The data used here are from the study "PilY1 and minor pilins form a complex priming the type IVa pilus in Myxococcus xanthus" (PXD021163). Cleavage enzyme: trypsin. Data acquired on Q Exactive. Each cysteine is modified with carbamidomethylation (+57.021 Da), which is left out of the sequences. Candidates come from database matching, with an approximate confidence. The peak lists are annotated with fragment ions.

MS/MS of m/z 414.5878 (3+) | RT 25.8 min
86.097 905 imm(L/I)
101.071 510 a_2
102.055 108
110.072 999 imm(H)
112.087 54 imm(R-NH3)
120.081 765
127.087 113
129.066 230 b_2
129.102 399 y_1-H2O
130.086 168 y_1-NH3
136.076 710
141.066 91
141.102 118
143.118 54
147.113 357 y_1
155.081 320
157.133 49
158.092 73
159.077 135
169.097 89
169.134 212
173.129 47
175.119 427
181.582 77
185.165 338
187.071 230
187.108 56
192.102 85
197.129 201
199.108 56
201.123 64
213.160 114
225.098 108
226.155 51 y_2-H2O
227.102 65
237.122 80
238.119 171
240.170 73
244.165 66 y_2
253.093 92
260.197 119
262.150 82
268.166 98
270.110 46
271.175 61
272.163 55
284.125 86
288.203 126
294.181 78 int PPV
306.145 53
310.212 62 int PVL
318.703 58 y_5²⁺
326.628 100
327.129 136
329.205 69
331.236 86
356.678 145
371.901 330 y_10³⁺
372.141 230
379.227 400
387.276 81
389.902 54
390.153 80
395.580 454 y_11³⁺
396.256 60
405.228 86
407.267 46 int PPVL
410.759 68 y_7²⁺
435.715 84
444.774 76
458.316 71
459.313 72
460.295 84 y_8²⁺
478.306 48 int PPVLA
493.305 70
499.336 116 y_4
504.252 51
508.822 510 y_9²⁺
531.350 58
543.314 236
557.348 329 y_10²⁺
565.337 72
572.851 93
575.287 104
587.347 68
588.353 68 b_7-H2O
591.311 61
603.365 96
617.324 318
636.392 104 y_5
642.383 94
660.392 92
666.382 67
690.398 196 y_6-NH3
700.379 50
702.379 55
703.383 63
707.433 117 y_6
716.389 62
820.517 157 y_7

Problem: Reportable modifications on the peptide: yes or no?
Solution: No, none.

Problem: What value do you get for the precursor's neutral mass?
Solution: 1240.742 Da, i.e. (m/z − 1.00728) × 3.

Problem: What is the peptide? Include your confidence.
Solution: GAPPVLAHVRPK [99%]